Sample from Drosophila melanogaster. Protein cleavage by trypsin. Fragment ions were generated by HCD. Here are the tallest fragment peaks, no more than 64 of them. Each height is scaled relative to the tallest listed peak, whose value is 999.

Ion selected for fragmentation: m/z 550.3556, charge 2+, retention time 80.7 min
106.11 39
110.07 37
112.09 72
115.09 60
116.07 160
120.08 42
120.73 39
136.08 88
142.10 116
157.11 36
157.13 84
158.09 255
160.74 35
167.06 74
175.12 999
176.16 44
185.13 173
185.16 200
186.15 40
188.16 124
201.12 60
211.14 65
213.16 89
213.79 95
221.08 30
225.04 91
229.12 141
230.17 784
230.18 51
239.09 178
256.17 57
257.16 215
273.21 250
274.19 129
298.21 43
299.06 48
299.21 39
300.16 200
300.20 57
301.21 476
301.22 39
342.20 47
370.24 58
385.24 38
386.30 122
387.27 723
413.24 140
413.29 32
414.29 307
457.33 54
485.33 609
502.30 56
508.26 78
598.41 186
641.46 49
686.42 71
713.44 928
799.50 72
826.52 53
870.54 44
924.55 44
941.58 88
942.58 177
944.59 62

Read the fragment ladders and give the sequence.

The 2+ precursor ion, m/z 550.3556, has neutral mass 1098.697 Da.

y series | from C-terminus | start H2O + H+ (19.018):
y1 175.12: +156.10 = R
y2 274.19: +99.07 = V
y3 387.27: +113.08 = L/I
y4 502.30: +115.03 = D
y6 686.42: +184.12 = a mass that would fit A + L/I
y7 799.50: +113.08 = L/I
Last y -> MH+ (whole peptide): 300.20 = A with the terminal +229.16

b ladder from the N-terminus, baseline proton = 1.007:
b1 301.21: +300.20 = A with the terminal +229.16
b2 414.29: +113.08 = L/I
b3 485.33: +71.04 = A
b4 598.41: +113.08 = L/I
b5 713.44: +115.03 = D
b6 826.52: +113.08 = L/I
From the final b ion to the whole peptide (MH+ minus water): 255.17 = a mass that would fit R + V

[TMT6plex]-ALALDLVR is the matched peptide, and its calculated mass is 1098.696 Da. The steps do not tell L from I, so the letters chosen there are not shown by the ladders.

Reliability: 99%
Ion assignments:
y1: 175.12
y2: 274.19
y3: 387.27
y4: 502.30
y6: 686.42
y7: 799.50
b1: 301.21
b2: 414.29
b3: 485.33
b4: 598.41
b5: 713.44
b6: 826.52
y1-H2O: 157.11
y1-NH3: 158.09
y2-NH3: 257.16
y3-NH3: 370.24
a1: 273.21
a2: 386.30
a3: 457.33
LA-CO internal: 157.13
LA internal: 185.13
LV-CO internal: 185.16
LD-CO internal: 201.12
LV internal: 213.16
LD internal: 229.12
LAL internal: 298.21
ALD internal: 300.16
LDL internal: 342.20
LALD internal: 413.24
imm R-NH3: 112.09
tag ion: 230.17